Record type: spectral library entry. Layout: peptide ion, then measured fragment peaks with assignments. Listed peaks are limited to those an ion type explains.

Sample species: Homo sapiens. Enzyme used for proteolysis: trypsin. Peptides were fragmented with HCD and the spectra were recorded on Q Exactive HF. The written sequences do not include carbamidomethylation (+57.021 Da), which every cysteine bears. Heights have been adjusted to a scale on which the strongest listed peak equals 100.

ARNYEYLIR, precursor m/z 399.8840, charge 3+
84.045; 18% immonium E-H2O
86.097; 30% immonium L/I
102.056; 28% immonium E
112.087; 3% immonium R-NH3
136.076; 100% immonium Y
158.092; 4% y1-NH3
175.119; 33% y1
199.181; 4% internal LI-CO
211.120; 7% b2-NH3
227.178; 2% internal LI
228.145; 9% b2
249.160; 8% internal YL-CO
271.177; 13% y2-NH3
277.156; 2% internal YL
288.204; 29% y2
314.192; 4% a3
342.189; 26% b3
477.255; 24% a4
505.252; 24% b4
564.350; 36% y4
606.304; 11% a5
634.295; 24% b5
675.391; 3% y5-H2O
693.400; 3% y5
797.364; 2% b6
Certainty: 99%